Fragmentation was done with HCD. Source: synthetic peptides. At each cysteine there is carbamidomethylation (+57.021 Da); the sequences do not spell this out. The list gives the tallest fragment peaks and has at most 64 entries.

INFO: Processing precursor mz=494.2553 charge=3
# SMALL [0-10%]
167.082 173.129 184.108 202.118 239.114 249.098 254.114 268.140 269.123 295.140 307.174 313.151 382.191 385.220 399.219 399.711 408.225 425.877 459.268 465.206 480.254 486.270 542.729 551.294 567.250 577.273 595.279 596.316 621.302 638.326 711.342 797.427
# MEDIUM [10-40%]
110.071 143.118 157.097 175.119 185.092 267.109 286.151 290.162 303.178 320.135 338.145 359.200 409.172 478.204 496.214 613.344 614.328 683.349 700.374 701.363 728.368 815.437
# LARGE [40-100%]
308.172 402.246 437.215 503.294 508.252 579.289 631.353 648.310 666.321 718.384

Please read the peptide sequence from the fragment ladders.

For the precursor at m/z 494.2553 in charge state 3+, the neutral mass is 1479.744 Da.

y ladder, starting at 19.018 for water plus a proton, read from the C-terminus:
y1 175.119: +156.101 = R
y2 303.178: +128.059 = Q
y3 402.246: +99.068 = V
y4 503.294: +101.048 = T
y5 631.353: +128.059 = Q
y6 718.384: +87.031 = S
y7 815.437: +97.053 = P
Subtract the last y ion from the whole peptide (MH+): 665.31 = an unread stretch

b series | from N-terminus | start H+ (1.007):
b ion 308.172: +307.165 = an unread stretch
b ion 437.215: +129.043 = E
b ion 508.252: +71.037 = A
b ion 579.289: +71.037 = A
b ion 666.321: +87.032 = S

These steps get as far as <gap 307.165>EAASPSQTVQR, leaving the gaps open.

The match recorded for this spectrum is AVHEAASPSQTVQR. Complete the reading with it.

AVH weighs 307.164, for the gap of 307.165.
Whole peptide: calculated 1479.743 Da, measured 1479.744.

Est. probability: 0.99
Fragment matches: 175.119 = y1, 303.178 = y2, 402.246 = y3, 503.294 = y4, 631.353 = y5, 718.384 = y6, 815.437 = y7, 408.225 = y7²⁺, 308.172 = b3, 437.215 = b4, 508.252 = b5, 579.289 = b6, 666.321 = b7, 382.191 = b8²⁺, 286.151 = y2-NH3, 385.220 = y3-NH3, 486.270 = y4-NH3, 613.344 = y5-H2O, 614.328 = y5-NH3, 307.174 = y5-H2O²⁺, 700.374 = y6-H2O, 701.363 = y6-NH3, 797.427 = y7-H2O, 399.219 = y7-H2O²⁺, 399.711 = y7-NH3²⁺, 290.162 = b3-H2O, 648.310 = b7-H2O, 143.118 = a2, 480.254 = a5, 551.294 = a6, 638.326 = a7, 157.097 = internal SP-CO, 167.082 = internal SP-H2O, 185.092 = internal SP, 239.114 = internal HE-CO, 249.098 = internal HE-H2O, 267.109 = internal HE, 295.140 = internal PSQ-H2O, 313.151 = internal PSQ, 320.135 = internal HEA-H2O, 338.145 = internal HEA, 110.071 = H immonium